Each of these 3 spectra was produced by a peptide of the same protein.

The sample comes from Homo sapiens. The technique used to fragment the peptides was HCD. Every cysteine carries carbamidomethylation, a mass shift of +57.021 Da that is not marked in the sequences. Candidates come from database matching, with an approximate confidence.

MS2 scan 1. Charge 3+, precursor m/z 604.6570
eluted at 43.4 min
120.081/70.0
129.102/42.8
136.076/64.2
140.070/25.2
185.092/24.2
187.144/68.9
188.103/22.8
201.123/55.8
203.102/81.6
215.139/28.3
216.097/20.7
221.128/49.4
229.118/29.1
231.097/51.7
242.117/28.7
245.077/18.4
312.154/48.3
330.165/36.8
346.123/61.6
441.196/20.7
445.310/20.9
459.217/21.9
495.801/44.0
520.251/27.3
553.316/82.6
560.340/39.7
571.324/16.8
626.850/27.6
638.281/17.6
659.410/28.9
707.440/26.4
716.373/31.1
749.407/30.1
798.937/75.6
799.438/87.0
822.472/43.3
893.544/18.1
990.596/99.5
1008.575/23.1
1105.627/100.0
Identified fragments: 560.340 -> y5 | 659.410 -> y6 | 822.472 -> y7 | 1008.575 -> y9 | 1105.627 -> y10 | 553.316 -> y10++ | 626.850 -> y11++ | 231.097 -> b2 | 346.123 -> b3 | 129.102 -> y1-H2O | 441.196 -> b4-H2O | 203.102 -> a2 | 185.092 -> PS internal | 187.144 -> IT-CO internal | 201.123 -> DI-CO internal | 215.139 -> IT internal | 229.118 -> DI internal | 245.077 -> ED internal | 312.154 -> DIT-H2O internal | 330.165 -> DIT internal | 120.081 -> immonium F | 136.076 -> immonium Y
Suggested sequence: TEDITFPSVYVGLKDK [90%]

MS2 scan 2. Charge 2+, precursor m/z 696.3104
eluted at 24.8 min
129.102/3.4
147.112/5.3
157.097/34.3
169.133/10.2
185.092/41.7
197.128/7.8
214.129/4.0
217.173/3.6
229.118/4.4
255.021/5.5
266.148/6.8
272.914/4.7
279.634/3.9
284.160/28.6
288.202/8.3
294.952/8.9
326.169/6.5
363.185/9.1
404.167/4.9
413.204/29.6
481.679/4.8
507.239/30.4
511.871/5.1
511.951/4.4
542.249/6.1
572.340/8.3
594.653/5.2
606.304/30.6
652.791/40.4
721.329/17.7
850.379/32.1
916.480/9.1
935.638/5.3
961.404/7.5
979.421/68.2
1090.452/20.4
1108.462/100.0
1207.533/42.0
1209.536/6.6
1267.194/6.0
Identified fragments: 147.112 -> y1 | 363.185 -> y3 | 507.239 -> y5 | 606.304 -> y6 | 721.329 -> y7 | 850.379 -> y8 | 979.421 -> y9 | 1108.462 -> y10 | 1207.533 -> y11 | 652.791 -> y12++ | 185.092 -> b2 | 284.160 -> b3 | 413.204 -> b4 | 542.249 -> b5 | 129.102 -> y1-H2O | 961.404 -> y9-H2O | 1090.452 -> y10-H2O | 266.148 -> b3-H2O | 157.097 -> a2 | 169.133 -> PV-CO internal | 197.128 -> PV internal | 229.118 -> VE internal | 326.169 -> PVE internal
Suggested sequence: SPVEEEDVGSSEK [99%]

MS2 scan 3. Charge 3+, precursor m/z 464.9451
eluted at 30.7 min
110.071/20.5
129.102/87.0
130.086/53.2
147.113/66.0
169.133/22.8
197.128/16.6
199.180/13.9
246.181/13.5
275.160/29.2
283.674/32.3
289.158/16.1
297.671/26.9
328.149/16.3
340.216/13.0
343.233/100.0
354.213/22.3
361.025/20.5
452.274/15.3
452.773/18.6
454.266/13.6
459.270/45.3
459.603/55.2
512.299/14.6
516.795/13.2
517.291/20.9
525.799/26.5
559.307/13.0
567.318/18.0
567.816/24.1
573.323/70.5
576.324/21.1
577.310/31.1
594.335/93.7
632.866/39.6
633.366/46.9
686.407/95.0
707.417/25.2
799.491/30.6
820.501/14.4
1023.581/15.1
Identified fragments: 147.113 -> y1 | 246.181 -> y2 | 343.233 -> y3 | 573.323 -> y5 | 686.407 -> y6 | 799.491 -> y7 | 1023.581 -> y9 | 512.299 -> y9++ | 576.324 -> y10++ | 632.866 -> y11++ | 594.335 -> b5 | 297.671 -> b5++ | 707.417 -> b6 | 354.213 -> b6++ | 820.501 -> b7 | 525.799 -> b9++ | 129.102 -> y1-H2O | 130.086 -> y1-NH3 | 454.266 -> y4-H2O | 567.318 -> y10-H2O++ | 567.816 -> y10-NH3++ | 577.310 -> b5-NH3 | 289.158 -> b5-NH3++ | 452.274 -> b8-H2O++ | 516.795 -> b9-H2O++ | 517.291 -> b9-NH3++ | 459.270 -> p-NH3+++ | 169.133 -> PV-CO internal | 197.128 -> PV internal | 328.149 -> TEP internal | 110.071 -> immonium H | 459.603 -> p-NH3+++ iso1 | 633.366 -> y11++ iso1
Suggested sequence: KLQSHLLTEPVK [99%]

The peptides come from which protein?
Tripartite motif-containing protein 16 (TRIM16, O95361).

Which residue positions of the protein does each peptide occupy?
SPVEEEDVGSSEK (38-50), KLQSHLLTEPVK (113-124), TEDITFPSVYVGLKDK (291-306).

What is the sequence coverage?
7% of the sequence (41 out of 564 residues).